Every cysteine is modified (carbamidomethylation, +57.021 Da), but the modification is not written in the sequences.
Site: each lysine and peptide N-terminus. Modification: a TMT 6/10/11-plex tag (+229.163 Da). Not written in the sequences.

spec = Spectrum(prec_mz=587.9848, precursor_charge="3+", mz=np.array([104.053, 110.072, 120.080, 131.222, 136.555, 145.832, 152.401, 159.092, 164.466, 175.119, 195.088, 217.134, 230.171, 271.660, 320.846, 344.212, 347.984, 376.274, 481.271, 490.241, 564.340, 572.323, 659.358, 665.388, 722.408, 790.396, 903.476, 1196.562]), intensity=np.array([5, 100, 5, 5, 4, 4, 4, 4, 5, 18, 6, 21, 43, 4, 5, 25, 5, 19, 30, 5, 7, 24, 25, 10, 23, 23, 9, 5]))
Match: NLDSMLHGTGMK
Confidence: confident, 99%
Modified residues: only the fixed ones; Elemental formula: C69[13C]8H130N18[15N]2O22S2; Share of listed intensity explained: 72%; Bond coverage: 9 of 11; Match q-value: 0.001; Protein: Bone morphogenetic protein receptor type-1A (BMPR1A, P36894); Position in protein: 25-36; Observed mass: 1760.933 Da; Stretches of unproven order: L2-D3, G10-M11
Ion assignments:
110.072,imm. H
230.171,whole tag
659.358,b4
344.212,b1
572.323,b3
790.396,b5
722.408,y5
376.274,y1
665.388,y4
903.476,b6
564.340,y3
195.088,int HG
104.053,imm. M

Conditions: The material is from Homo sapiens. Conditions of this sample: material: lysate mix of HEK293, K-562, HepG2 cells and placenta; method: kinobeads pull-down, TMT labelled. The proteins had been digested by trypsin.